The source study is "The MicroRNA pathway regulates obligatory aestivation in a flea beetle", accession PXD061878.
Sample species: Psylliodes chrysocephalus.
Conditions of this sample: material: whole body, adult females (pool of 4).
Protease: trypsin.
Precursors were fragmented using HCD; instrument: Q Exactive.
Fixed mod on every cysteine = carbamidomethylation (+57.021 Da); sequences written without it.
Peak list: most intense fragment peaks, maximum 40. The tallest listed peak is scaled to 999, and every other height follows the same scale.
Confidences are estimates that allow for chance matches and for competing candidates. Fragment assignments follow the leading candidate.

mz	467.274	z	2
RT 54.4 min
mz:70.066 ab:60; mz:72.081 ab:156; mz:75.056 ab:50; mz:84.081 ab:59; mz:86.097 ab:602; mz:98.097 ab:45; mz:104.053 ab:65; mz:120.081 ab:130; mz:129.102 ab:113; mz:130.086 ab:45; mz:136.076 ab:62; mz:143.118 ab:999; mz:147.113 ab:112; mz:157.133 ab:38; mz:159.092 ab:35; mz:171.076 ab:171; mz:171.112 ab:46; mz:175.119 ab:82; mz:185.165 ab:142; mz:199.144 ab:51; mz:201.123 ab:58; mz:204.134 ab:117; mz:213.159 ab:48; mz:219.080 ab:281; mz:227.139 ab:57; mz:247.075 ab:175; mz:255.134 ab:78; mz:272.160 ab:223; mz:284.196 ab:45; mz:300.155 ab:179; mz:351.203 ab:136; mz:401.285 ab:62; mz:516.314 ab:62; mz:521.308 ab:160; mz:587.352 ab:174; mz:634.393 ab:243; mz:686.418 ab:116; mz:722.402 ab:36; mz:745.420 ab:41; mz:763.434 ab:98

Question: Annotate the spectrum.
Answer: 147.113: y1, 521.308: y4, 634.393: y5, 763.434: y6, 171.112: b2, 300.155: b3, 129.102: y1-H2O, 130.086: y1-NH3, 745.420: y6-H2O, 143.118: a2, 272.160: a3, 84.081: imm. K-NH3, 86.097: imm. L/I, 120.081: imm. F

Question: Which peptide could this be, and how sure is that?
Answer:
  IGEIFINK | 95%

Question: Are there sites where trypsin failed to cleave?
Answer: None.

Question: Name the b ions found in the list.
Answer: b2 and b3.